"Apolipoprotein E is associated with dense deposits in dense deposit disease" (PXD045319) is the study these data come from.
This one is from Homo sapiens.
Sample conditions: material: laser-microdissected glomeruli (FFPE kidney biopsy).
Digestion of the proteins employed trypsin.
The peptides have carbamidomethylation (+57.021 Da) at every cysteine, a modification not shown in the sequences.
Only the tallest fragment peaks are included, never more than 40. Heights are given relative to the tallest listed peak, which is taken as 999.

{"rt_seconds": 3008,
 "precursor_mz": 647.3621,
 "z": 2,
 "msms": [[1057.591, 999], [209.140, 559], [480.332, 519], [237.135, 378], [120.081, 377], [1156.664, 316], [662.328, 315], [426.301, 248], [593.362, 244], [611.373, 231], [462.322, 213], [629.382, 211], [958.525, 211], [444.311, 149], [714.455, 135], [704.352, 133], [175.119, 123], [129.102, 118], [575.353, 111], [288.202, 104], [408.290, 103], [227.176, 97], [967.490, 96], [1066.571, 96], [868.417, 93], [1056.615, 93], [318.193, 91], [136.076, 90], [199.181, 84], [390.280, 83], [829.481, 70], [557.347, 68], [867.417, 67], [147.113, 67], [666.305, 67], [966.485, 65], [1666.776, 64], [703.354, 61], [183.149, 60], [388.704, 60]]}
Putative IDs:
  HVVEDLIAQ(+0.98)IR, probability 0.95
PTMs: deamidation on Q9 | Backbone bonds with an ion: 7 of 10 | Protein: Neprilysin (MME, P08473) | Organism: Homo sapiens | Observed mass: 1292.710 Da
Assignments: 175.119 -> y1+, 199.181 -> int(LI-CO), 209.140 -> a2+, 227.176 -> int(LI), 237.135 -> b2+, 288.202 -> y2+, 318.193 -> b3-H2O+, 714.455 -> y6+, 829.481 -> y7+, 958.525 -> y8+, 1057.591 -> y9+, 1156.664 -> y10+